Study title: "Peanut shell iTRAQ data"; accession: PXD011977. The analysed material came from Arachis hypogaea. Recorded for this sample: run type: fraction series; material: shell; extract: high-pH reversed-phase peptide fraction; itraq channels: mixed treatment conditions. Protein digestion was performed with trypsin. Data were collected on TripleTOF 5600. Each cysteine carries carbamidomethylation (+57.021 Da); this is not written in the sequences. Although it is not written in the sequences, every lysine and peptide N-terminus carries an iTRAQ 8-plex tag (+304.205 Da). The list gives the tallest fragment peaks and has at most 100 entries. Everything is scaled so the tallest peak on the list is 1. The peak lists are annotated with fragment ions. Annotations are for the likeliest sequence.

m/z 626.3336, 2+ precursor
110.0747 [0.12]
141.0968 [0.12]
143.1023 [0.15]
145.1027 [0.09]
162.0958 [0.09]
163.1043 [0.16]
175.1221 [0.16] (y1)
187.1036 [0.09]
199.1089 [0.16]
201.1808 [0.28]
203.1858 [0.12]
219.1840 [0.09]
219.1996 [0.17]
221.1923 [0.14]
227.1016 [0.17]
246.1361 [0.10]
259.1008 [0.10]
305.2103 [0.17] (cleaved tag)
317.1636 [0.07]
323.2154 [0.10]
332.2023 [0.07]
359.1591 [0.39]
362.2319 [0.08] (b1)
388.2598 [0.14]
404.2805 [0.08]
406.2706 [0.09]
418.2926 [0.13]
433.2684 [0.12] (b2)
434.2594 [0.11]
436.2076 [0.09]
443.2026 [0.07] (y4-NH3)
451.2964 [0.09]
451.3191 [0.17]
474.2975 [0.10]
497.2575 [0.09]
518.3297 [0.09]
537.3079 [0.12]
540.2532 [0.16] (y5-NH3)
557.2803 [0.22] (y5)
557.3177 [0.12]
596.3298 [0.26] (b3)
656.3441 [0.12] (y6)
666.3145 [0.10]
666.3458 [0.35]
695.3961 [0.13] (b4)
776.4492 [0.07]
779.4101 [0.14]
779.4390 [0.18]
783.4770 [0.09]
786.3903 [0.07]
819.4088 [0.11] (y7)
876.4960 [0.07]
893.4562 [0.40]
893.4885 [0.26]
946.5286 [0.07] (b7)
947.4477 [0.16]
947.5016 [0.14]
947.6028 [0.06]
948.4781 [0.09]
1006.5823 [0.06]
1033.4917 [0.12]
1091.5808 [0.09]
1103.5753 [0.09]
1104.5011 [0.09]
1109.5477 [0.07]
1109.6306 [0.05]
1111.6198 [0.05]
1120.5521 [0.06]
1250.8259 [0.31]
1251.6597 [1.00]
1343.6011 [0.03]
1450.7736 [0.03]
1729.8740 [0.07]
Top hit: GAYVPPGMR, very likely
Mods: only the fixed ones | Formula: C49[13C]7H90N15[15N]O14S | Calculated monoisotopic mass: 1250.6748 Da | Explained intensity: 16% | Cleavages seen: 6 of 8 | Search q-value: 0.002 | Order not fixed by the main ion series: P5-G7